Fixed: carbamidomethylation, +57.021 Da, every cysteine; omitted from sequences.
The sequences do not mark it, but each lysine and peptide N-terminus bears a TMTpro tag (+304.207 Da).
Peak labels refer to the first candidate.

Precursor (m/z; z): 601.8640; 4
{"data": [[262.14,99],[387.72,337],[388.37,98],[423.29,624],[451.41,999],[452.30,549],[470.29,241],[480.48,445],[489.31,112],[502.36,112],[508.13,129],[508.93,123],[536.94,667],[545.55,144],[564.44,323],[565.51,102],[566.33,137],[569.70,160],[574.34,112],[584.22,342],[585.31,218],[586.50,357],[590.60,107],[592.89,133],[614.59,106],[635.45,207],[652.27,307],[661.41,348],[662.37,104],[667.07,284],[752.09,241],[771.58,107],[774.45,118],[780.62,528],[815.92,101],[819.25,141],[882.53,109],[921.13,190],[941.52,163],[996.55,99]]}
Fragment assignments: 451.41 (y1), 564.44 (y2), 635.45 (y3), 667.07 (y10^2), 752.09 (y12^2), 780.62 (y13^2), 815.92 (y14^2), 661.41 (b4), 774.45 (b5), 480.48 (b8^2), 536.94 (b9^2), 586.50 (b10^2), 921.13 (b17^2), 941.52 (b8-H2O), 565.51 (y2 iso1), 662.37 (b4 iso1)
Assignment: DVAAIAGGLVDAEALVALK (0.99)
Modifications: only the fixed ones
Elemental formula: C96[13C]14H188N22[15N]4O32
Monoisotopic mass: 2403.4234 Da
Precursor mass error: +1.4 ppm
Matched intensity: 53%
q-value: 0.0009
Protein's organism: Homo sapiens

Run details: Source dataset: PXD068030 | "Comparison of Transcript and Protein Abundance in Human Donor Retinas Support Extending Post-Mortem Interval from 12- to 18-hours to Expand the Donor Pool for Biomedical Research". In terms of species, the sample is from Homo sapiens. The sample: material: retina (macular punch inferior to fovea); mixed in multiplex: post-mortem interval 12 h and 18 h, 7 donors; fraction: high pH fraction 30% acetonitrile. Digestion protease: trypsin. MS instrument: Orbitrap Eclipse | fragmentation: CID. Expect fragment mass errors of up to 0.5 m/z.